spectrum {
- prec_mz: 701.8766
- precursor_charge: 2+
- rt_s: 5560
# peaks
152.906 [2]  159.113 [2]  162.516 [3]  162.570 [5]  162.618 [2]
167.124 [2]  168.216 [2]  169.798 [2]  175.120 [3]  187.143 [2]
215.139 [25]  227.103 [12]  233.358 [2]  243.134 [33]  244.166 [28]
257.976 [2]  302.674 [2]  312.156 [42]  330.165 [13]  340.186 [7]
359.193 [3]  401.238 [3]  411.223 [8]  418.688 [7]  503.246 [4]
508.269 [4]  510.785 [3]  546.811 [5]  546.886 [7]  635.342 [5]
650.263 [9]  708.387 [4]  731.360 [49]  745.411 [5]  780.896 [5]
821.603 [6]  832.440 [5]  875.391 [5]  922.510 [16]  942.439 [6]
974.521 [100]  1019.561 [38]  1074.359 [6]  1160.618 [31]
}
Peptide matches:
  IESVPEIYIDPK (confident)
Modified residues: none
Chemical formula: C65H103N13O21
Theoretical neutral mass: 1401.7391 Da
Mass error: -0.4 ppm
Bonds covered: 6 of 11
Protein match: Brevican core protein (bcan, A0A6P6R2T5)
Measured neutral mass: 1401.739 Da
Peaks accounted for: 974.52 = y8 | 731.36 = internal PEIYID | 312.16 = b3-18 | 243.13 = b2 | 1160.62 = y10 | 244.17 = y2 | 215.14 = a2 | 330.17 = b3 | 227.10 = internal PE | 411.22 = b4-18 | 340.19 = internal PEI | 635.34 = y5 | 508.27 = b5-18 | 359.19 = y3

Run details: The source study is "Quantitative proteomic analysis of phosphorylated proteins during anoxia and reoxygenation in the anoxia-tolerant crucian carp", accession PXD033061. Taxonomy: Carassius carassius. The sample: material: brain; extract: phosphopeptides (TiO2 enrichment). The digesting enzyme was trypsin. Instrument for these spectra: Q Exactive.